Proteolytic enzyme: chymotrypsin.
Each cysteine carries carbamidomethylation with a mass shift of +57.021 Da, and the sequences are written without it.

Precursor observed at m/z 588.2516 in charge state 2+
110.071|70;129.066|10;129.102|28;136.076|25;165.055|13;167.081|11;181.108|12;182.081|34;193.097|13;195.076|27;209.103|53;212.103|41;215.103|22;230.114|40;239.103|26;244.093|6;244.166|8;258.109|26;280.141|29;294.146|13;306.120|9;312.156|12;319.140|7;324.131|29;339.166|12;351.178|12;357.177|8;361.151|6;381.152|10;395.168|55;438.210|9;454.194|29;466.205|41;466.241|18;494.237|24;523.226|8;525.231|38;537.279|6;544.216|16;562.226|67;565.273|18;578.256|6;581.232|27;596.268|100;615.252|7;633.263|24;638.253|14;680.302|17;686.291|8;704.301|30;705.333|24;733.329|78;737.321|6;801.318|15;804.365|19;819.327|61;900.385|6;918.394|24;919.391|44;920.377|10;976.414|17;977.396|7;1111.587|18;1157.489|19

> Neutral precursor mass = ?
1174.489 Da = 2 × (m/z − 1.00728).

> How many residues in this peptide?
11 residues.

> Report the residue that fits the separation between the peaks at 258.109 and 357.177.
The interval measures 99.068 and matches valine (V), residue mass 99.068.

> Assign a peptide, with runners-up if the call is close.
1. QEVDAAHADGY (0.99)

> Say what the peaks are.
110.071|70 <immonium H>;129.066|10 <unknown>;129.102|28 <unknown>;136.076|25 <immonium Y>;165.055|13 <unknown>;167.081|11 <unknown>;181.108|12 <internal AH-CO>;182.081|34 <y(1)>;193.097|13 <unknown>;195.076|27 <unknown>;209.103|53 <internal AH>;212.103|41 <unknown>;215.103|22 <internal VD>;230.114|40 <a(2)>;239.103|26 <y(2)>;244.093|6 <internal ADG>;244.166|8 <unknown>;258.109|26 <b(2)>;280.141|29 <internal AAH>;294.146|13 <unknown>;306.120|9 <unknown>;312.156|12 <unknown>;319.140|7 <unknown>;324.131|29 <internal HAD>;339.166|12 <b(3)-H2O>;351.178|12 <internal AAHA>;357.177|8 <b(3)>;361.151|6 <unknown>;381.152|10 <internal HADG>;395.168|55 <internal DAAH>;438.210|9 <unknown>;454.194|29 <b(4)-H2O>;466.205|41 <unknown>;466.241|18 <unknown>;494.237|24 <unknown>;523.226|8 <unknown>;525.231|38 <b(5)-H2O>;537.279|6 <unknown>;544.216|16 <y(5)-H2O>;562.226|67 <y(5)>;565.273|18 <unknown>;578.256|6 <unknown>;581.232|27 <unknown>;596.268|100 <b(6)-H2O>;615.252|7 <y(6)-H2O>;633.263|24 <y(6)>;638.253|14 <unknown>;680.302|17 <unknown>;686.291|8 <y(7)-H2O>;704.301|30 <y(7)>;705.333|24 <unknown>;733.329|78 <b(7)-H2O>;737.321|6 <unknown>;801.318|15 <y(8)-H2O>;804.365|19 <b(8)-H2O>;819.327|61 <y(8)>;900.385|6 <y(9)-H2O>;918.394|24 <y(9)>;919.391|44 <b(9)-H2O>;920.377|10 <b(9)-NH3>;976.414|17 <b(10)-H2O>;977.396|7 <b(10)-NH3>;1111.587|18 <unknown>;1157.489|19 <unknown>

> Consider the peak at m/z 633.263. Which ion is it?
Ion: y(6). m/z: 633.263. Corresponds to the last 6 residues (AHADGY), charge 1+.

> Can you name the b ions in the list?
b2 and b3.

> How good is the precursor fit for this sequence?
m/z calculated: 588.2518. Resulting error: -0.4 ppm.

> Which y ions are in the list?
y1, y2, y5, y6, y7, y8 and y9.